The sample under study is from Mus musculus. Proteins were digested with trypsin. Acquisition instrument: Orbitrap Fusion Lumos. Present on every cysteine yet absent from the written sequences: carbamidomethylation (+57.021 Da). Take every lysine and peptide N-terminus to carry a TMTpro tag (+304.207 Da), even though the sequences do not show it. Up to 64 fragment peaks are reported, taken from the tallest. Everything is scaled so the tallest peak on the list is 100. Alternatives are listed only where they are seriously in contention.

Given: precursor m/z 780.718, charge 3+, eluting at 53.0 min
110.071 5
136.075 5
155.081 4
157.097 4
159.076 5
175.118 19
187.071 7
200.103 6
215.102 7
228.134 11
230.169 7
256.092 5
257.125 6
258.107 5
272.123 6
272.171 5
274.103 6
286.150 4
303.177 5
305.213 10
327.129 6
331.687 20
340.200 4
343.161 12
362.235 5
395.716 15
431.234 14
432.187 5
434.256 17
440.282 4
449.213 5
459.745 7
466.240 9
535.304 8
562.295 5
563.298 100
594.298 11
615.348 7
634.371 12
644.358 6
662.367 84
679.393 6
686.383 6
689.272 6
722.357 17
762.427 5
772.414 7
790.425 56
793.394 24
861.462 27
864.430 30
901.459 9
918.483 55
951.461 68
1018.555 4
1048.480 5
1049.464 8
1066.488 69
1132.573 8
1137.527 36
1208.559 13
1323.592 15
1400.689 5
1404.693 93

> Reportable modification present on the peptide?
Yes, it carries deamidation on N11.

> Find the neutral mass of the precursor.
With 1.00728 as the proton mass, (m/z − 1.00728) × 3 = 2339.132 Da.

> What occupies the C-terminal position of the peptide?
That is arginine (R).

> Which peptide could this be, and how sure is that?
EEVQAGVDAAN[+0.9840]SAAQQYQR 0.99

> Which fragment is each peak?
imm(Y): 136.075
int. GV: 157.097
int. SA: 159.076
y1: 175.118
int. DA: 187.071
int. QA: 200.103
int. VD: 215.102
int. VQ: 228.134
int. AN[+0.9840]S-H2O: 256.092
int. QQ: 257.125
int. DAA: 258.107
int. GVD: 272.123
int. AN[+0.9840]S: 274.103
y2-NH3: 286.150
y2: 303.177
intact tag: 305.213
int. AGVD: 343.161
b1: 434.256
y3-NH3: 449.213
y3: 466.240
a2: 535.304
b2: 563.298
y4: 594.298
a3: 634.371
b3-H2O: 644.358
b3: 662.367
y5: 722.357
a4: 762.427
b4-H2O: 772.414
b4: 790.425
y6: 793.394
b5: 861.462
y7: 864.430
b6-NH3: 901.459
b6: 918.483
y8: 951.461
y9-H2O: 1048.480
y9-NH3: 1049.464
y9: 1066.488
b8: 1132.573
y10: 1137.527
y11: 1208.559
y12: 1323.592